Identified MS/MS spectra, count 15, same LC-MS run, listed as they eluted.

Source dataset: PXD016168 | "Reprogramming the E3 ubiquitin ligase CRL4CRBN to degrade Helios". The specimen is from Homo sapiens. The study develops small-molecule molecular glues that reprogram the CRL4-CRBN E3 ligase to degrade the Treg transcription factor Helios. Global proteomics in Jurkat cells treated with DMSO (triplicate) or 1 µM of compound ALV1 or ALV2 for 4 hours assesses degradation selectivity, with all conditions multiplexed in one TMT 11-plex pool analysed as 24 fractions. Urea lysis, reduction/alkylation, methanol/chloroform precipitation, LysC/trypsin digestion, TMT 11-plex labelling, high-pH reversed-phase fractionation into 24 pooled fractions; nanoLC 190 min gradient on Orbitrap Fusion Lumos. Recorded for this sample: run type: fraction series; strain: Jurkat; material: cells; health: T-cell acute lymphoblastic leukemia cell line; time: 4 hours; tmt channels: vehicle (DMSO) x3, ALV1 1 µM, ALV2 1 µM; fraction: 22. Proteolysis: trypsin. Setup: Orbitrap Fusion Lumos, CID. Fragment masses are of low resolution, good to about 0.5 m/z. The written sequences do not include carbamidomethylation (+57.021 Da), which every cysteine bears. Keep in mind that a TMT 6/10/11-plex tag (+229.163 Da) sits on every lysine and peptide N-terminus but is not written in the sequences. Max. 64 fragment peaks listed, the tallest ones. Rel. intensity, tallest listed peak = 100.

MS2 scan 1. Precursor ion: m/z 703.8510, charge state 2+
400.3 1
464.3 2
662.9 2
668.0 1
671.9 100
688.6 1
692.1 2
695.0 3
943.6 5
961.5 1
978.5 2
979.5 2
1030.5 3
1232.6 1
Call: M[+15.9949]SPPPSGFGER (highly likely)
Calculated mass: 1405.6863 Da
Annotated peaks:
y9+: 943.6
y10+: 1030.5
b2+: 464.3
b10+: 1232.6
p-H2O++: 695.0

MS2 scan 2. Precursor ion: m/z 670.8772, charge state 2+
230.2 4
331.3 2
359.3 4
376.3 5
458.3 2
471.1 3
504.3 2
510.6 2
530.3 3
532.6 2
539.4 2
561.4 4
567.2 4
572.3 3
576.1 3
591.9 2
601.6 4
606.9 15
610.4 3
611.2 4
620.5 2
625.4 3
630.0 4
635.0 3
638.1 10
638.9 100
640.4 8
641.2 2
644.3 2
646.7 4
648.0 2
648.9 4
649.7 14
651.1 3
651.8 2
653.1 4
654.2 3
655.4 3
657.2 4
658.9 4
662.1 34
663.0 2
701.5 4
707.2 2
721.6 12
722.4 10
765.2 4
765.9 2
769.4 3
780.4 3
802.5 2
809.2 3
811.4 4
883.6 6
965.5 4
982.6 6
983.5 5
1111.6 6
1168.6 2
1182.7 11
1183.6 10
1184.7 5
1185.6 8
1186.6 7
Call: EVNETYK (almost certain)
Calculated mass: 1339.7389 Da
Annotated peaks:
y1+: 376.3
y2+: 539.4
y3+: 640.4
y5+: 883.6
y6+: 982.6
b2+: 458.3
b3+: 572.3
b4+: 701.5
b5+: 802.5
a1+: 331.3
p-H2O++: 662.1
y3+ isotope: 641.2
y6+ isotope: 983.5

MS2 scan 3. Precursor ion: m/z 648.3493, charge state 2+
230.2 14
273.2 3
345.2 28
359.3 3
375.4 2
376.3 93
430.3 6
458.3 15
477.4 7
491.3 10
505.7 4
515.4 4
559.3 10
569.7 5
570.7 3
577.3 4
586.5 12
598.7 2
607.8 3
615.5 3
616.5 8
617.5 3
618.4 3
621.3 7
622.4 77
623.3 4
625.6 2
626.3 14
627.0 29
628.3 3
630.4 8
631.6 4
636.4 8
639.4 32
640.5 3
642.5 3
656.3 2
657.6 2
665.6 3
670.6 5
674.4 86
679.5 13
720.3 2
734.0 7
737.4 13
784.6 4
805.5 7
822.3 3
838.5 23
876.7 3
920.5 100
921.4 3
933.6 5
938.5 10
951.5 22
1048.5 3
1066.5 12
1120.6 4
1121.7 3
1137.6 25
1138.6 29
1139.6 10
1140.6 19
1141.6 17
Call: DLTDMDK (almost certain)
Calculated mass: 1294.6844 Da
Annotated peaks:
y1+: 376.3
y2+: 491.3
y3+: 622.4
y4+: 737.4
y5+: 838.5
y6+: 951.5
b1+: 345.2
b2+: 458.3
b3+: 559.3
b4+: 674.4
b5+: 805.5
b6+: 920.5
y1-NH3+: 359.3
y4-NH3+: 720.3
y6-H2O+: 933.6
b4-H2O+: 656.3
a2+: 430.3
p-H2O++: 639.4
y3+ isotope: 623.3
b6+ isotope: 921.4

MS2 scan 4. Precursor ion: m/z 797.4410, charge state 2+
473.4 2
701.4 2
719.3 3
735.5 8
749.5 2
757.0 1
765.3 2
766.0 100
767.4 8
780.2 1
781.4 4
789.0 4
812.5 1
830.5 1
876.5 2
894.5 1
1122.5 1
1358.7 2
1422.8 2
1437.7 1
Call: SSPSIICM[+15.9949]PK (highly likely)
Calculated mass: 1592.8672 Da
Annotated peaks:
b5+: 701.4
y5-NH3+: 876.5

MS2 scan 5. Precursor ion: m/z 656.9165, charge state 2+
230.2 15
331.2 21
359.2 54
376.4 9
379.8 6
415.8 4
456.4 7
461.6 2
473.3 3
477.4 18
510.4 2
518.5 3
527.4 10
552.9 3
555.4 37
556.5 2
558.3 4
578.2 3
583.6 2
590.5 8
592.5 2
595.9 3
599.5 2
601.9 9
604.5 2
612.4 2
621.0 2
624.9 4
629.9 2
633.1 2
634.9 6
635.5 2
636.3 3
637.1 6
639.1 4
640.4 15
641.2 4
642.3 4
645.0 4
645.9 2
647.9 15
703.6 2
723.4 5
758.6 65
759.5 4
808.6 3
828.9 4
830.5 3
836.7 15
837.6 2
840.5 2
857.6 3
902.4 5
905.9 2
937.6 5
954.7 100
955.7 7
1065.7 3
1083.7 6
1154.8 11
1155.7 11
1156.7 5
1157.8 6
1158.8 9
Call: EPVPAITK (almost certain)
Calculated mass: 1311.8168 Da
Annotated peaks:
y1+: 376.4
y2+: 477.4
y3+: 590.5
y5+: 758.6
y5++: 379.8
y6+: 857.6
y7+: 954.7
b1+: 359.2
b2+: 456.4
b3+: 555.4
b5+: 723.4
b6+: 836.7
a3+: 527.4
a6+: 808.6
a1+ or y4++: 331.2
p-H2O++: 647.9
b3+ isotope: 556.5
y5+ isotope: 759.5
b6+ isotope: 837.6
y7+ isotope: 955.7

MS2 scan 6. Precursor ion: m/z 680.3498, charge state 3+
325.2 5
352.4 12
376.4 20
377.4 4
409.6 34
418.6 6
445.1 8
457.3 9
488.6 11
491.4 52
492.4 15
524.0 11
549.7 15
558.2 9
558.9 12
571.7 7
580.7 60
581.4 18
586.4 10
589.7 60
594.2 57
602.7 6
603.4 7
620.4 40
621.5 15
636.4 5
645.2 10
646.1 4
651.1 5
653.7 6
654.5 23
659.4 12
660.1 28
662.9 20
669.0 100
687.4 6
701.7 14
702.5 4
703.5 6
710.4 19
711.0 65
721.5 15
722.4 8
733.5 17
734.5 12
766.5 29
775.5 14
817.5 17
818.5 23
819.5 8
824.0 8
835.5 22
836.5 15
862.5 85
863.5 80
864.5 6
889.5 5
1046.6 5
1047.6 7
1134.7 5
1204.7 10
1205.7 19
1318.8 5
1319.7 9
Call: QDLFEPSSANTEDK (almost certain)
Calculated mass: 2038.0261 Da
Annotated peaks:
y1+: 376.4
y2+: 491.4
y3+: 620.4
y4+: 721.5
y5+: 835.5
y5++: 418.6
y9++: 589.7
b3+: 586.4
b4+: 733.5
b5+: 862.5
b7+: 1046.6
b7++: 524.0
b9+: 1204.7
b10+: 1318.8
b10++: 660.1
b11++: 710.4
y4-H2O+: 703.5
y5-H2O+: 817.5
y5-NH3+: 818.5
y6-NH3+: 889.5
b9-H2O++: 594.2
b10-H2O++: 651.1
y1+ isotope: 377.4
y2+ isotope: 492.4
y3+ isotope: 621.5
y4+ isotope: 722.4
y5-NH3+ isotope: 819.5
y5+ isotope: 836.5

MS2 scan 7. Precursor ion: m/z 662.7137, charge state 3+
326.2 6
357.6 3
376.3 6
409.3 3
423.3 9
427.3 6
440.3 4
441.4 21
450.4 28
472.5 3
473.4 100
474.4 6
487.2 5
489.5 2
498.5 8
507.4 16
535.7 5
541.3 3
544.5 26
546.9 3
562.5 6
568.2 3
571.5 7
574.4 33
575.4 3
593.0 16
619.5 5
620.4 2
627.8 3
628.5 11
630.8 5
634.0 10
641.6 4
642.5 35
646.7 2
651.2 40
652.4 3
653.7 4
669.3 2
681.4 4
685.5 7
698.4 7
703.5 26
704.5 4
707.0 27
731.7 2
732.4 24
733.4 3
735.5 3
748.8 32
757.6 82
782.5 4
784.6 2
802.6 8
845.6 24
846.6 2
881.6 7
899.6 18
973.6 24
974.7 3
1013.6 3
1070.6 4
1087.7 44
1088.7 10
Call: NSSTIIQNPVETPK (almost certain)
Calculated mass: 1985.1199 Da
Annotated peaks:
y1+: 376.3
y2+: 473.4
y3+: 574.4
y4+: 703.5
y5+: 802.6
y6+: 899.6
y6++: 450.4
y7+: 1013.6
y7++: 507.4
y8++: 571.5
b5+: 732.4
b6+: 845.6
b6++: 423.3
b7+: 973.6
b8+: 1087.7
b8++: 544.5
b9++: 593.0
b10++: 642.5
b11++: 707.0
b12++: 757.6
y4-H2O+: 685.5
y6-H2O+: 881.6
y7-H2O++: 498.5
b8-NH3+: 1070.6
b12-H2O++: 748.8
y2+ isotope: 474.4
y3+ isotope: 575.4
b5+ isotope: 733.4
b6+ isotope: 846.6
b7+ isotope: 974.7
b8+ isotope: 1088.7

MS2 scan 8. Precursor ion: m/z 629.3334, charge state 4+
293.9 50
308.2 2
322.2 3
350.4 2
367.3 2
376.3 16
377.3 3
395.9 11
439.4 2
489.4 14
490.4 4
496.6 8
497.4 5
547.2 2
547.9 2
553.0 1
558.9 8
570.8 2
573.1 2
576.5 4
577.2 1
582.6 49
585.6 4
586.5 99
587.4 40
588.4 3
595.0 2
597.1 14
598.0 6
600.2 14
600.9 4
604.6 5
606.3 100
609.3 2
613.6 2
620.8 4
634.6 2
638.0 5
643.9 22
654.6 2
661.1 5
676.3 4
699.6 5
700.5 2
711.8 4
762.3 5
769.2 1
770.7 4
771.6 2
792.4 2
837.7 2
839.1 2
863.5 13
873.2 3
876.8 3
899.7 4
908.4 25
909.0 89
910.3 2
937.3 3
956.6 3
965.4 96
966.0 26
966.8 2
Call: HEFM[+15.9949]SDTNLSEHAAIPLK (almost certain)
Calculated mass: 2513.2990 Da
Annotated peaks:
y1+: 376.3
y2+: 489.4
y3+: 586.5
y3++: 293.9
y4+: 699.6
y4++: 350.4
y5+: 770.7
b3++: 322.2
b4++: 395.9
b5++: 439.4
b9++: 661.1
b12+++: 558.9
b13++: 873.2
b13+++: 582.6
b14++: 908.4
b14+++: 606.3
b15++: 965.4
b15+++: 643.9
y1+ isotope: 377.3
y2+ isotope: 490.4
y3+ isotope: 587.4
y4+ isotope: 700.5
y5+ isotope: 771.6

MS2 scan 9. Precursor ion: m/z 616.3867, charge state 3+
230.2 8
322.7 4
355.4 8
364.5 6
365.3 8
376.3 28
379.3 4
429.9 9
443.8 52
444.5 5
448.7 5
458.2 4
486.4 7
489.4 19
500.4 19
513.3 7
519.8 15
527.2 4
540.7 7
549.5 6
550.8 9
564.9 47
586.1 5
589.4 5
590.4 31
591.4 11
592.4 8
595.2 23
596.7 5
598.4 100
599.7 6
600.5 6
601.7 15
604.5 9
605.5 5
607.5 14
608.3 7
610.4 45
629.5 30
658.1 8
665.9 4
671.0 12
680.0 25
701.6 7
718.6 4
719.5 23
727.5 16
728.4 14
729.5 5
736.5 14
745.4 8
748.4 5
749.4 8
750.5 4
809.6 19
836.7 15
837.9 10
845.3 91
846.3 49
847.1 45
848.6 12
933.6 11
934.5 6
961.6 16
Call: GKIELEETIK (almost certain)
Calculated mass: 1846.1384 Da
Annotated peaks:
y1+: 376.3
y2+: 489.4
y3+: 590.4
y4+: 719.5
y5+: 848.6
y6+: 961.6
b3++: 379.3
b4++: 443.8
b5++: 500.4
b6++: 564.9
b7++: 629.5
b8++: 680.0
b9++: 736.5
b8-H2O++: 671.0
b9-H2O++: 727.5
p-H2O+++: 610.4
y3+ isotope: 591.4

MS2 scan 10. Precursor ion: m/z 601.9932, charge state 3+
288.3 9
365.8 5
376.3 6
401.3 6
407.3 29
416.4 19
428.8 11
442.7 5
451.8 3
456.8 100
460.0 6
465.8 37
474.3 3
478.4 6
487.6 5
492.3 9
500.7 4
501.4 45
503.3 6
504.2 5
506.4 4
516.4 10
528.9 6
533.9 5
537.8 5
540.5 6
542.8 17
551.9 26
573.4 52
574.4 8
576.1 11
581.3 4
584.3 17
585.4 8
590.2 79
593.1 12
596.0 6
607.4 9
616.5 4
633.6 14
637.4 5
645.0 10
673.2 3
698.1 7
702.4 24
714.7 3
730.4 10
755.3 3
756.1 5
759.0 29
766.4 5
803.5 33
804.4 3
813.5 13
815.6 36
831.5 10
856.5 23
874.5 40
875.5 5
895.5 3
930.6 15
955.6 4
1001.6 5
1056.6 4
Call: DASVQTVATEGDLLR (almost certain)
Calculated mass: 1802.9577 Da
Annotated peaks:
y2+: 288.3
y3+: 401.3
y4+: 516.4
y5+: 573.4
y6+: 702.4
y7+: 803.5
y8+: 874.5
y10++: 537.8
b2+: 416.4
b3+: 503.3
b6+: 831.5
b7+: 930.6
b7++: 465.8
b8+: 1001.6
b8++: 501.4
b9++: 551.9
b10++: 616.5
b11++: 645.0
b13++: 759.0
b14++: 815.6
y8-H2O+: 856.5
y8-H2O++: 428.8
y10-H2O+: 1056.6
y10-H2O++: 528.9
y11-H2O++: 593.1
b4-H2O+: 584.3
b6-H2O+: 813.5
b7-H2O++: 456.8
b8-H2O++: 492.3
b9-H2O++: 542.8
b10-H2O++: 607.4
b5+ or y14++: 730.4
b4-H2O+ isotope: 585.4
y7+ isotope: 804.4
y8+ isotope: 875.5

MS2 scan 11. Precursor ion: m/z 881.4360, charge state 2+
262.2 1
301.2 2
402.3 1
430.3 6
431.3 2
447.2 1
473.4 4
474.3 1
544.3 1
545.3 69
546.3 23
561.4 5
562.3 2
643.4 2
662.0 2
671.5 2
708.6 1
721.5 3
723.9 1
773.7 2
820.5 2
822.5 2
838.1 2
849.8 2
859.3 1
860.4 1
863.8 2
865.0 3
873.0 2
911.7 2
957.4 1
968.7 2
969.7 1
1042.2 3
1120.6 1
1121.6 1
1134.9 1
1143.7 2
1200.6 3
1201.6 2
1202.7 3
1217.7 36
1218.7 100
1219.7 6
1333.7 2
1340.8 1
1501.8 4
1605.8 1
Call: AEDPPWFEGLESR (almost certain)
Calculated mass: 1760.8573 Da
Annotated peaks:
y2+: 262.2
y5+: 561.4
y10+: 1217.7
b1+: 301.2
b2+: 430.3
b3+: 545.3
y10-NH3+: 1200.6
b5-H2O+: 721.5
a2+: 402.3
b2+ isotope: 431.3
b3+ isotope: 546.3
y5+ isotope: 562.3

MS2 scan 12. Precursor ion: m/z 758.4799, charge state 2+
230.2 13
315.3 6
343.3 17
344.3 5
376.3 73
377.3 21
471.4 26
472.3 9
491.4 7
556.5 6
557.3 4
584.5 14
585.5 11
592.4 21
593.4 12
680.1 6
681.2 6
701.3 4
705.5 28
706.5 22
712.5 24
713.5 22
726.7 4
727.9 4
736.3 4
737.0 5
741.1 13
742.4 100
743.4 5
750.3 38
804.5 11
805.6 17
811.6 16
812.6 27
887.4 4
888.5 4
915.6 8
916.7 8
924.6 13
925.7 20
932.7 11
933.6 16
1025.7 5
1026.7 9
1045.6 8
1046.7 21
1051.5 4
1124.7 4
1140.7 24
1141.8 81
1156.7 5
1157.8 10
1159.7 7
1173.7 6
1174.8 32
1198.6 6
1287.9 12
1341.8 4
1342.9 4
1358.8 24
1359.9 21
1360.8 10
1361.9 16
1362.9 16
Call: LQLQVLTDK (almost certain)
Calculated mass: 1514.9438 Da
Annotated peaks:
y1+: 376.3
y2+: 491.4
y3+: 592.4
y4+: 705.5
y5+: 804.5
y6+: 932.7
y7+: 1045.6
y8+: 1173.7
b1+: 343.3
b2+: 471.4
b3+: 584.5
b4+: 712.5
b5+: 811.6
b6+: 924.6
b7+: 1025.7
b8+: 1140.7
y6-NH3+: 915.6
y8-NH3+: 1156.7
a1+: 315.3
a3+: 556.5
y1+ isotope: 377.3
b2+ isotope: 472.3

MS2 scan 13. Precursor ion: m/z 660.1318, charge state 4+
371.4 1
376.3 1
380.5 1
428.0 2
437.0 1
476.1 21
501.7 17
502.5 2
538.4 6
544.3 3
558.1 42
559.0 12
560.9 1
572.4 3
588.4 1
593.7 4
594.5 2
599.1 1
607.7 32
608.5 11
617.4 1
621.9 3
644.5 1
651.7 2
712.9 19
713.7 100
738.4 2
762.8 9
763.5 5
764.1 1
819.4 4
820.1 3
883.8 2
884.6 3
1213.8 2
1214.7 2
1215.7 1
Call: GHFTSLELVPPSTLTTTHLK (highly likely)
Calculated mass: 2636.4943 Da
Annotated peaks:
y8++: 572.4
y11++: 712.9
y12++: 762.8
y13++: 819.4
b7++: 501.7
b8++: 558.1
b9++: 607.7

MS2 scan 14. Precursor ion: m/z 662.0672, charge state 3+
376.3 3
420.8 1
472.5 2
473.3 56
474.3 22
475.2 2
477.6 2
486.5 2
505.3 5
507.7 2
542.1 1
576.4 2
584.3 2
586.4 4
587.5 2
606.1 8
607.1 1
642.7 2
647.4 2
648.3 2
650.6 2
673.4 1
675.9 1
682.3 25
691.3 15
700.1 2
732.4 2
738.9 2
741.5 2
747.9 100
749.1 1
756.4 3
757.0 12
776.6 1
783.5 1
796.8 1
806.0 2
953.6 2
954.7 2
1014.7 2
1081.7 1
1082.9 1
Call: LAAVAQGLQETSIPK (almost certain)
Calculated mass: 1983.1770 Da
Annotated peaks:
y1+: 376.3
y2+: 473.3
y3+: 586.4
b10++: 606.1
b13-H2O++: 747.9
y2+ isotope: 474.3
y3+ isotope: 587.5

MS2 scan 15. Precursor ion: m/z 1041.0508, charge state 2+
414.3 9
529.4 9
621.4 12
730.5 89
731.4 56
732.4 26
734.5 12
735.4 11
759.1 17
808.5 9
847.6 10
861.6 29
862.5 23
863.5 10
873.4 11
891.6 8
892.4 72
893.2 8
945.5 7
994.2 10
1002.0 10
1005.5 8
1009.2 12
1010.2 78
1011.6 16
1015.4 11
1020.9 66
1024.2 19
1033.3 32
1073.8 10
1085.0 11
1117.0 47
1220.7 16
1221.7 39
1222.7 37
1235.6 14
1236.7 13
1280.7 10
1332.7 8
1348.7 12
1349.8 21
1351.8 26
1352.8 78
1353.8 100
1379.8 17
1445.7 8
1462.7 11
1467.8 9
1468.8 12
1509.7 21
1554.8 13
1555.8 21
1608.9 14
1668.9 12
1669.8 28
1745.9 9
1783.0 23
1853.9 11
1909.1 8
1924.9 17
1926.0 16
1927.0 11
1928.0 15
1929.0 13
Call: ALNSDMPLYILSSSQGR (highly likely)
Calculated mass: 2080.0826 Da
Annotated peaks:
y6+: 621.4
y7+: 734.5
y8+: 847.6
y11+: 1220.7
y12+: 1351.8
b2+: 414.3
b5+: 730.5
b6+: 861.6